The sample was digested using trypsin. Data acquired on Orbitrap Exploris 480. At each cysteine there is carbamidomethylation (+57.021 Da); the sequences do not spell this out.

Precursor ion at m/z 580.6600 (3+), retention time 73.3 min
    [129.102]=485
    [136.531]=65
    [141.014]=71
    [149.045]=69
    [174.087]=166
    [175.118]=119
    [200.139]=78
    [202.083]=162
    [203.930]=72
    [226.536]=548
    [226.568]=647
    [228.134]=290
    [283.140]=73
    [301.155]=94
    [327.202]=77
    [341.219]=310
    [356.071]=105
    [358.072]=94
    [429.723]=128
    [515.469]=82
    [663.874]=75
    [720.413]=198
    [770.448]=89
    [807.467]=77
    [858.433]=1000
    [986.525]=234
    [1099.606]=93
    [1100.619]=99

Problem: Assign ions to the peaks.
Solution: a2 (174.087), y1 (175.118), int(LN-CO) (200.139), b2 (202.083), int(LN) (228.134), b3-H2O (283.140), b3 (301.155), int(VLN) (327.202), int(LNL) (341.219), y7^2 (429.723), y11^2 (663.874), y12^2 (720.413), y7 (858.433), y8 (986.525), y9 (1099.606)

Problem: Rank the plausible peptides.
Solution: NSVLNLLKPIEENTR, probability 99%